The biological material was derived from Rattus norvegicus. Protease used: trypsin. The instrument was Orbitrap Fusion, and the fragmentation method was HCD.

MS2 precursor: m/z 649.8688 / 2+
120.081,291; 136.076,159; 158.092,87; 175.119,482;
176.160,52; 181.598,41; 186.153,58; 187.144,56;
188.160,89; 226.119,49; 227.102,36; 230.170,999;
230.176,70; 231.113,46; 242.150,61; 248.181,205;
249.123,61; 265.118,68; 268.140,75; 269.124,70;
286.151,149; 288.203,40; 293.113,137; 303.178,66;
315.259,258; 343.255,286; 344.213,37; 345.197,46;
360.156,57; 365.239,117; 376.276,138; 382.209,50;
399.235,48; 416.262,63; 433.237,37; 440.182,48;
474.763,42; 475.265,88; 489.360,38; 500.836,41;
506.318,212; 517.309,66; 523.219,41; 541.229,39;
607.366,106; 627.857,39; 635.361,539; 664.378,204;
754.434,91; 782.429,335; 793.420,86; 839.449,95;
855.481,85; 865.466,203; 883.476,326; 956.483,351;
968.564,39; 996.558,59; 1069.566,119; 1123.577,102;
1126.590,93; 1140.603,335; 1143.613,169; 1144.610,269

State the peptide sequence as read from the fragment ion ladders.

The precursor's neutral mass is 1297.723 Da, given m/z 649.8688 and charge 2+.

With water plus a proton (19.018) as the starting point, the y ladder from the C-terminus reads:
y1 175.119: +156.101 = R
y2 303.178: +128.059 = Q
y3 416.262: +113.084 = L/I
y4 517.309: +101.047 = T
y5 664.378: +147.069 = F
y6 793.420: +129.042 = E
y7 956.483: +163.063 = Y
Gap from the last y ion to MH+: 342.25 = L/I with the terminal +229.16

Beginning at a proton (1.007), read the b ions from the N-terminus:
b1 343.255: +342.248 = L/I with the terminal +229.16
b2 506.318: +163.063 = Y
b3 635.361: +129.043 = E
b4 782.429: +147.068 = F
b5 883.476: +101.047 = T
b6 996.558: +113.082 = L/I
Delta mass, final b ion to full peptide (MH+ minus water): 284.16 = a gap consistent with Q + R

Matched to [TMT6plex]-IYEFTLQR, 1297.723 Da calc. Note that the steps do not separate L from I.

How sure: 99%
Fragment matches: 175.119 y1 +R; 303.178 y2 +Q; 416.262 y3 +L; 517.309 y4 +T; 664.378 y5 +F; 793.420 y6 +E; 956.483 y7 +Y; 343.255 b1 +[TMT6plex]-I; 506.318 b2 +Y; 635.361 b3 +E; 782.429 b4 +F; 883.476 b5 +T; 996.558 b6 +L; 158.092 y1-17; 286.151 y2-17; 399.235 y3-17; 865.466 b5-18; 315.259 a1; 607.366 a3; 754.434 a4; 855.481 a5; 968.564 a6; 231.113 int(FT-18); 242.150 int(LQ); 249.123 int(FT); 265.118 int(YE-28); 293.113 int(YE); 440.182 int(YEF); 541.229 int(YEFT); 120.081 Imm-F; 136.076 Imm-Y; 230.170 cleaved tag